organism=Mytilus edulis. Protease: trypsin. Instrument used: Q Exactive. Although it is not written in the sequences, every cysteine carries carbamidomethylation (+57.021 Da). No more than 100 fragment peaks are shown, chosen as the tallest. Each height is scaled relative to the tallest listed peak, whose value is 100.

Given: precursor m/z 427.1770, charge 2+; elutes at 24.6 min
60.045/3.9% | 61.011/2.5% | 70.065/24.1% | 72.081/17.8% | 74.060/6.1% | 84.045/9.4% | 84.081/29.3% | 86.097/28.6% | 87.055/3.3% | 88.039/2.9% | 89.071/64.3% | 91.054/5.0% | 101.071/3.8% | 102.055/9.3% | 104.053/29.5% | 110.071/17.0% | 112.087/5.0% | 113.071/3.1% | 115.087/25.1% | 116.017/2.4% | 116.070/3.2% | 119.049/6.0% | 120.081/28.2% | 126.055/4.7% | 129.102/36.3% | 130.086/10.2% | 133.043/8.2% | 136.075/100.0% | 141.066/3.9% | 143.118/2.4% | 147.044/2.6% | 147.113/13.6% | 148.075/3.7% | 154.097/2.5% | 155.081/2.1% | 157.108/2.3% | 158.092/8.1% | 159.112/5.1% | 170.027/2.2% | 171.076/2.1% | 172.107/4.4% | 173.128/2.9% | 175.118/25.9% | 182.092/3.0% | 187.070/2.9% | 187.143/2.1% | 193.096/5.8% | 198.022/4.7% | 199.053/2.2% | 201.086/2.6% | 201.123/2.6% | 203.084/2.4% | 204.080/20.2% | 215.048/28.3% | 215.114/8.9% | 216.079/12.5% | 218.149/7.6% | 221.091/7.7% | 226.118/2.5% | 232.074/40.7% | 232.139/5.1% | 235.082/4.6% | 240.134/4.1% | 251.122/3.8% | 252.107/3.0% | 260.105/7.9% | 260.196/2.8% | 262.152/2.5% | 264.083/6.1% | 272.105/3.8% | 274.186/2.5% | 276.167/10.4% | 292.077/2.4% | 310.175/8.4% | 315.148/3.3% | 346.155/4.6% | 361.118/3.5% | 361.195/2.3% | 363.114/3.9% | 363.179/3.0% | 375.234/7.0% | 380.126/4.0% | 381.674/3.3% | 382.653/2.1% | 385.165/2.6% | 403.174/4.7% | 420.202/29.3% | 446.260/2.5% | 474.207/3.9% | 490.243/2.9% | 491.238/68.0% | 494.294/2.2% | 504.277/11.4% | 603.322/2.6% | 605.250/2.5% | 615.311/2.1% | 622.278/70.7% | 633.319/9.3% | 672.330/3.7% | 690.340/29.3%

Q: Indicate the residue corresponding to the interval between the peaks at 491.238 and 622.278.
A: Delta = 131.040; match: methionine (M) (residue mass 131.040).

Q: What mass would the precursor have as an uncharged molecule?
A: 852.339 Da, obtained as 2 × (m/z − 1.00728).

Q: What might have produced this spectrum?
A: ACMAGMGR - high

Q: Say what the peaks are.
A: 104.053: imm(M) | 112.087: imm(R-NH3) | 133.043: imm(C(cam)) | 157.108: y1-H2O | 158.092: y1-NH3 | 175.118: y1 | 204.080: a2 | 215.114: y2-NH3 | 232.074: b2 | 232.139: y2 | 260.105: internal MAG | 346.155: y3-NH3 | 363.114: b3 | 363.179: y3 | 403.174: y4-NH3 | 420.202: y4 | 474.207: y5-NH3 | 491.238: y5 | 605.250: y6-NH3 | 622.278: y6

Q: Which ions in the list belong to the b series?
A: b2 and b3.

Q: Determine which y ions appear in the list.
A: y1, y2, y3, y4, y5 and y6.